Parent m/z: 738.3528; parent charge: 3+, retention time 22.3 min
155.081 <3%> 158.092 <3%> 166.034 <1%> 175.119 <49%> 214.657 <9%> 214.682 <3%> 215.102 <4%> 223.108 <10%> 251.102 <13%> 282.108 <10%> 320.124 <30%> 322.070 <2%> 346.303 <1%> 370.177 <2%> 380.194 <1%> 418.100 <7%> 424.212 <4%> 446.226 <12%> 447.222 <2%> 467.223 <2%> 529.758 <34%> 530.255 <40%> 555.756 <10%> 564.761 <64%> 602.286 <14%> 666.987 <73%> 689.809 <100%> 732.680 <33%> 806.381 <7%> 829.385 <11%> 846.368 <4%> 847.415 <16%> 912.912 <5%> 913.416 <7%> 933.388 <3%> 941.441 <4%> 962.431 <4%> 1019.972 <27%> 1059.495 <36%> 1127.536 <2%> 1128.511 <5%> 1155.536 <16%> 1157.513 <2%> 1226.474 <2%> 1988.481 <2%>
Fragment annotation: 175.119 y1, 602.286 y6, 370.177 y7²⁺, 529.758 y9²⁺, 829.385 y16²⁺, 666.987 y19³⁺, 215.102 b2, 1155.536 b12, 806.381 b15²⁺, 1019.972 b20²⁺, 158.092 y1-NH3, 1127.536 a12, 732.680 parent-NH3³⁺, 530.255 y9²⁺ 13C
Putative peptide: VDANRTGPAGSEYRHPGASDR
Probability: 0.90
Calculated monoisotopic mass: 2212.0370 Da
Share of listed intensity explained: 46%
Cleavages seen: 6 of 20
Protein: Pleiotropic regulator 1 (Plrg1, Q922V4)
Organism: Mus musculus

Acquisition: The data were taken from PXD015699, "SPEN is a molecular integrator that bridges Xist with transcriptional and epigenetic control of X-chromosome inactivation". Species: Mus musculus. Proteins were digested with trypsin. Spectra were recorded on Q Exactive HF-X using HCD fragmentation.